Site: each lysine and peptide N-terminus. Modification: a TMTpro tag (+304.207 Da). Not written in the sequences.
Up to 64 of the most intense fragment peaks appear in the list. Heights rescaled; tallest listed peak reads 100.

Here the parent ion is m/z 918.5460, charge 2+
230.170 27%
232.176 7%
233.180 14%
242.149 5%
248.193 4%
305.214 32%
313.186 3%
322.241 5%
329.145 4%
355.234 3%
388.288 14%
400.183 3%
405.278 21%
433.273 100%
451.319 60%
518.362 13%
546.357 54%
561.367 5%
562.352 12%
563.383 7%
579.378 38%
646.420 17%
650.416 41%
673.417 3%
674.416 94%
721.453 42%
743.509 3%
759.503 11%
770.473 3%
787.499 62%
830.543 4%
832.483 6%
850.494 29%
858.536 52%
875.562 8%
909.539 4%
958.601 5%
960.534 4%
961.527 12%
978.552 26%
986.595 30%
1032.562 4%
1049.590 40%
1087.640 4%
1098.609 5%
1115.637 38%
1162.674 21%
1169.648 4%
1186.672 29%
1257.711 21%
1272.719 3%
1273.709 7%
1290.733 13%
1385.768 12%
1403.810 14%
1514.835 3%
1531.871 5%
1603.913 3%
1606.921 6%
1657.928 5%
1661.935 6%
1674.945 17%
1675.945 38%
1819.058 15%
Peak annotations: 451.319 -> y1 +K, 579.378 -> y2 +Q, 650.416 -> y3 +A, 721.453 -> y4 +A, 850.494 -> y5 +E, 978.552 -> y6 +Q, 1049.590 -> y7 +A, 1162.674 -> y8 +L, 1290.733 -> y9 +Q, 1403.810 -> y10 +L, 433.273 -> b1 +Q, 546.357 -> b2 +L, 674.416 -> b3 +Q, 787.499 -> b4 +L, 858.536 -> b5 +A, 986.595 -> b6 +Q, 1115.637 -> b7 +E, 1186.672 -> b8 +A, 1257.711 -> b9 +A, 1385.768 -> b10 +Q, 561.367 -> y2-H2O, 562.352 -> y2-NH3, 832.483 -> y5-H2O, 960.534 -> y6-H2O, 961.527 -> y6-NH3, 1032.562 -> y7-NH3, 1272.719 -> y9-H2O, 1273.709 -> y9-NH3, 770.473 -> b4-NH3, 1098.609 -> b7-NH3, 1169.648 -> b8-NH3, 405.278 -> a1, 518.362 -> a2, 646.420 -> a3, 759.503 -> a4, 830.543 -> a5, 958.601 -> a6, 1087.640 -> a7, 909.539 -> precursor-H2O²⁺, 242.149 -> LQ internal, 313.186 -> QLA internal, 329.145 -> AQE internal, 355.234 -> LQL internal, 400.183 -> AQEA internal, 305.214 -> whole tag
Assignment: QLQLAQEAAQK
Match probability: 0.99
Modified residues: only the fixed ones; Molecular formula: C68[13C]14H140N18[15N]4O24; Monoisotopic mass: 1835.0762 Da; Intensity explained: 84%; Bonds covered: 10 of 10; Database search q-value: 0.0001; Source protein: Plectin (Plec, Q9QXS1); Position in protein: 2180-2190; Protein's organism: Mus musculus; Stretches of unproven order: none

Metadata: Sample species: Mus musculus. Experimental condition: strain: C57BL/6J; genotype: wild type; mixed in run: ages 6, 15, 24 and 30 months. Proteins were cut into peptides with trypsin. Measurements were performed with Orbitrap Fusion Lumos as the instrument.